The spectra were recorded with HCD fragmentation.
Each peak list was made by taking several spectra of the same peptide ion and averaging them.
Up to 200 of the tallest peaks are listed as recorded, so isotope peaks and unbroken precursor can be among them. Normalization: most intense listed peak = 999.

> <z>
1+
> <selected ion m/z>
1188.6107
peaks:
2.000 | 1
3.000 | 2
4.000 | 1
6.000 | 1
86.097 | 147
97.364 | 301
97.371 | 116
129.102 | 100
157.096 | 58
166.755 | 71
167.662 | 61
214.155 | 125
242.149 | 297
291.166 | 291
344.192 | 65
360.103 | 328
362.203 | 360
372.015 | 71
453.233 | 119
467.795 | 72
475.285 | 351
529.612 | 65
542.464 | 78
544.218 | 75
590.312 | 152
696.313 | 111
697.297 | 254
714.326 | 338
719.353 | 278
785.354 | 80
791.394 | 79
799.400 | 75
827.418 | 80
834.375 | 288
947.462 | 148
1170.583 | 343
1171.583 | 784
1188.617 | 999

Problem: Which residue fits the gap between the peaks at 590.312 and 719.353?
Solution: The separation is 129.041, consistent with glutamate (E) at residue mass 129.043.

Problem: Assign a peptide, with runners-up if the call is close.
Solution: QIIDEDLASGK
Confidence in the match: high

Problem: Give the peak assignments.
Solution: imm. L/I = 86.097, y1-18 = 129.102, a2 = 214.155, b2 = 242.149, y3 = 291.166, y4-18 = 344.192, int DED = 360.103, y4 = 362.203, y5 = 475.285, y6 = 590.312, b6-18 = 696.313, b6-17 = 697.297, b6 = 714.326, y7 = 719.353, b7 = 827.418, y8 = 834.375, y9 = 947.462, prec-18 = 1170.583, prec-17 = 1171.583, prec = 1188.617

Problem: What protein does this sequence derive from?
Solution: Glutamine--tRNA ligase (glnS, P00962), residues 14 to 24.

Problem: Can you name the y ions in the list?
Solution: y3, y4, y5, y6, y7, y8 and y9.